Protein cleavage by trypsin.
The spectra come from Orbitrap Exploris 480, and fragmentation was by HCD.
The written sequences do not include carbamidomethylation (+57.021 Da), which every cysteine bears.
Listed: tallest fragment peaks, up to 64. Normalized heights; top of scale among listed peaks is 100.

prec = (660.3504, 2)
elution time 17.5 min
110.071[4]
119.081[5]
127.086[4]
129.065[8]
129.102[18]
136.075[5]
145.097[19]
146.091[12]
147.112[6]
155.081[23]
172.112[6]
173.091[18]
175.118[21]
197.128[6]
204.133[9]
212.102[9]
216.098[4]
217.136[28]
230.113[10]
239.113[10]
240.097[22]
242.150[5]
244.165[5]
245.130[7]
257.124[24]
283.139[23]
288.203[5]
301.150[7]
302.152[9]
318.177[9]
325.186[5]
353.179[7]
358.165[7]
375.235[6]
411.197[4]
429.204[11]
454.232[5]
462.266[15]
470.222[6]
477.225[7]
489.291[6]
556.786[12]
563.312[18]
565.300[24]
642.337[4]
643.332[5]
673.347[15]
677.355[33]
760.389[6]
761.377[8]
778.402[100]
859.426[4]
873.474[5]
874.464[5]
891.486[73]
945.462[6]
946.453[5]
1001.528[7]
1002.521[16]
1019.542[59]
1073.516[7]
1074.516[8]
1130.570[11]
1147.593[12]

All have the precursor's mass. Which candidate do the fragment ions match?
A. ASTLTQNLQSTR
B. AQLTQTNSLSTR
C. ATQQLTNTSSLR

C, ATQQLTNTSSLR. Matched b and y ions stand at 1 for A, 5 for B and 15 for C.

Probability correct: 99%
Fragment annotation: 145.097 a(2), 155.081 b(2)-H2O, 173.091 b(2), 175.118 y(1), 212.102 internal-TQ-H2O, 216.098 internal-TN, 230.113 internal-TQ, 242.150 internal-QL, 257.124 internal-QQ, 283.139 b(3)-H2O, 288.203 y(2), 301.150 b(3), 375.235 y(3), 411.197 b(4)-H2O, 429.204 b(4), 462.266 y(4), 563.312 y(5), 565.300 y(10)-H2O 2+, 643.332 b(6), 677.355 y(6), 760.389 y(7)-H2O, 761.377 y(7)-NH3, 778.402 y(7), 873.474 y(8)-H2O, 874.464 y(8)-NH3, 891.486 y(8), 945.462 b(9), 1001.528 y(9)-H2O, 1002.521 y(9)-NH3, 1019.542 y(9), 1130.570 y(10)-NH3, 1147.593 y(10)
Probable co-eluting peptide: MLGASGQPVSADGK/2 at m/z 659.33, with 147.112 y(1), 204.133 y(2), 245.130 b(2), 302.152 b(3), 477.225 y(5), 673.347 y(7), 1073.516 y(12)